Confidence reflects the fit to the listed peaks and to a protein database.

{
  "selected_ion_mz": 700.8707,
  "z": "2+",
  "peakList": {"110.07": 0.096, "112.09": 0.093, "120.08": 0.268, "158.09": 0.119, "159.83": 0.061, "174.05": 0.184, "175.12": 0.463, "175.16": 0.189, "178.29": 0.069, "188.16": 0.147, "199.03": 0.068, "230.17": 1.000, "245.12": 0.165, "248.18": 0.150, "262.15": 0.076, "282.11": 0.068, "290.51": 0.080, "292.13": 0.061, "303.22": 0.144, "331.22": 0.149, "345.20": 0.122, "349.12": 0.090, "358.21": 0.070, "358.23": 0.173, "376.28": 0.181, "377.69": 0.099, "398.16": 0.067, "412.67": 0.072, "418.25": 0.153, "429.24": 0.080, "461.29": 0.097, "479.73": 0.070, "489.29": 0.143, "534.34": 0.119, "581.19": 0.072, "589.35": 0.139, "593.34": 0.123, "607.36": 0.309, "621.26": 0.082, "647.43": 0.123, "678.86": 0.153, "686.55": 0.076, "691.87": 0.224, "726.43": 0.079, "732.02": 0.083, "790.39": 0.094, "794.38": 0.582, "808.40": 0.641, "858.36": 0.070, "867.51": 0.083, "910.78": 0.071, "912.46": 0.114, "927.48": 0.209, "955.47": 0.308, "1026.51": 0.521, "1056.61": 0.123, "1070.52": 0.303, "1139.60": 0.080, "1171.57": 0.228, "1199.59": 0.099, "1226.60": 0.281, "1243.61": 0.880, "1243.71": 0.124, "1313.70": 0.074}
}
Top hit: [TMT6plex]-TSATW[Dioxidation]FALSR
Assignment confidence: 0.90
Elemental formula: C60[13C]4H98N15[15N]O19 | Monoisotopic mass: 1399.7299 Da | Mass error: -2.2 ppm | Share of listed intensity explained: 54% | Protein: Sodium/potassium-transporting ATPase subunit alpha-1 (Atp1a1, Q8VDN2) | Protein's organism: Mus musculus | Measured neutral mass: 1399.727 Da
Fragment assignments: 230.17 = intact tag | 808.40 = b5 | 794.38 = y6-NH3 | 1026.51 = b7 | 175.12 = y1 | 955.47 = b6 | 1070.52 = y9 | 120.08 = Imm-F | 691.87 = parent-H2O^2 | 927.48 = a6 | 245.12 = y2-NH3 | 418.25 = b2 | 331.22 = b1 | 303.22 = a1 | 489.29 = b3 | 593.34 = y5 | 158.09 = y1-NH3 | 912.46 = y7 | 461.29 = a3 | 790.39 = b5-H2O | 112.09 = Imm-R-NH3 | 429.24 = y4-NH3 | 1139.60 = b8 | 262.15 = y2 | 358.21 = y3-NH3

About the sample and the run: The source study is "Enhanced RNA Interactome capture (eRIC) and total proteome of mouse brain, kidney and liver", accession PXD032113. Species sampled: Mus musculus. The sample: strain: C57BL/6J; genotype: wild type. Enzyme used for proteolysis: trypsin. Instrument | Orbitrap Fusion Lumos.